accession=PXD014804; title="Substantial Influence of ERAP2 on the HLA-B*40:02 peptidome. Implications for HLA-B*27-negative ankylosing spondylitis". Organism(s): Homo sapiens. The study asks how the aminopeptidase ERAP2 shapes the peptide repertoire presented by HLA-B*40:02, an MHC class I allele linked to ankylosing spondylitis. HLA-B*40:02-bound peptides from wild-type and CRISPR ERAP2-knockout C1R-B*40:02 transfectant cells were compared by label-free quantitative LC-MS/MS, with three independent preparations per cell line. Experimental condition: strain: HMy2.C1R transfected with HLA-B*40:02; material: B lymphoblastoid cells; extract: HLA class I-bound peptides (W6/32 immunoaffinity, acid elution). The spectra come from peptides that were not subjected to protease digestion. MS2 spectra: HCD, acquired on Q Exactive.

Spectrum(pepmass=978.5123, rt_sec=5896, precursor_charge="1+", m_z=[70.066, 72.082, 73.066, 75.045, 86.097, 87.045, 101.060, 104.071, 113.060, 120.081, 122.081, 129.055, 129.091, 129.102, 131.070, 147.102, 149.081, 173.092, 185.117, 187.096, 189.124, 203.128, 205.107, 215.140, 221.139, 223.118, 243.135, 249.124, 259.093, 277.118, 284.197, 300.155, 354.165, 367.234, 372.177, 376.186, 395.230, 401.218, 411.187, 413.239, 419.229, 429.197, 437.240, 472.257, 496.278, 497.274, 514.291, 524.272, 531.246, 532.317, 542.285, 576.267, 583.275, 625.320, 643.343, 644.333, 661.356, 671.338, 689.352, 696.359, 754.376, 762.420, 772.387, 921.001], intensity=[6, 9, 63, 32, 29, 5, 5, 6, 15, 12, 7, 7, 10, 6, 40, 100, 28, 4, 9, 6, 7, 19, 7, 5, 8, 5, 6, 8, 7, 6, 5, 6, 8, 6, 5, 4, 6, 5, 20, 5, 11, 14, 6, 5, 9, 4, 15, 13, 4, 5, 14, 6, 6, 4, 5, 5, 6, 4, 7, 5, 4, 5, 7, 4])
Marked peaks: y2 at 189.124, y4 at 437.240, b2 at 259.093, b3 at 372.177, b4 at 429.197, b5 at 542.285, b6 at 689.352, y4-H2O at 419.229, y5-H2O at 532.317, b4-H2O at 411.187, b5-H2O at 524.272, b6-H2O at 671.338, b7-H2O at 772.387, a5 at 514.291, a6 at 661.356, int(LGL) at 284.197, int(ELG) at 300.155, int(ELGL) at 413.239, Imm-V at 72.082, Imm-L/I at 86.097, Imm-F at 120.081
Proposed peptide: EELGLFTAV [99%]
Chemical formula: C45H71N9O15
Calculated mass: 977.5070 Da
Explained intensity: 29%
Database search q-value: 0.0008
Protein: Nuclear receptor subfamily 1 group D member 1 (NR1D1, P20393)
Residues: 535-543
Species: Homo sapiens